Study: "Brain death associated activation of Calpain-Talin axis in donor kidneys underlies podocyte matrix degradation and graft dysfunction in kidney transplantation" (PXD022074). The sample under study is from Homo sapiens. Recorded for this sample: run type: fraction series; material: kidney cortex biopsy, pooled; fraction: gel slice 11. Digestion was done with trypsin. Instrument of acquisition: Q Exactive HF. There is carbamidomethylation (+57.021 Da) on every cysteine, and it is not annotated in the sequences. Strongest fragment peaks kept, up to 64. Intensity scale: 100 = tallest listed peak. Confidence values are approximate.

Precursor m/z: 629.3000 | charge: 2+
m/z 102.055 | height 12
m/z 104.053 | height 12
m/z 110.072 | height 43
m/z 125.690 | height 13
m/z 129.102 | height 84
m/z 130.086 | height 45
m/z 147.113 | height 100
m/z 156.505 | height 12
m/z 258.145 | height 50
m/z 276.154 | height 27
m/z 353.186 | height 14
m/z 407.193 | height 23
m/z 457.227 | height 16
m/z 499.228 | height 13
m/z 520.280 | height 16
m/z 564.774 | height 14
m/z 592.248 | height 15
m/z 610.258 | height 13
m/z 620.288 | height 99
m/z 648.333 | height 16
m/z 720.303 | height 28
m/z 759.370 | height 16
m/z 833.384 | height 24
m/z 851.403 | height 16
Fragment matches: 102.055 = a1 | 104.053 = imm. M | 110.072 = imm. H | 129.102 = y1-H2O | 130.086 = y1-NH3 | 147.113 = y1 | 258.145 = y2-H2O | 276.154 = y2 | 407.193 = y3 | 457.227 = y7^2+ | 520.280 = y4 | 564.774 = y10^2+ | 592.248 = b6-H2O | 610.258 = b6 | 620.288 = prec-H2O^2+ | 648.333 = y5 | 720.303 = b7-H2O | 759.370 = y6-NH3 | 833.384 = b8-H2O | 851.403 = b8
Rank 1: EGGTHQQLMEK
Assignment confidence: almost certain, 99%
Modifications: none
Calculated mass: 1256.5819 Da
Bond coverage: 7 of 10
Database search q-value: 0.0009
Protein match: Antigen peptide transporter 1 (TAP1, Q03518)
Location: 722-732
Protein's organism: Homo sapiens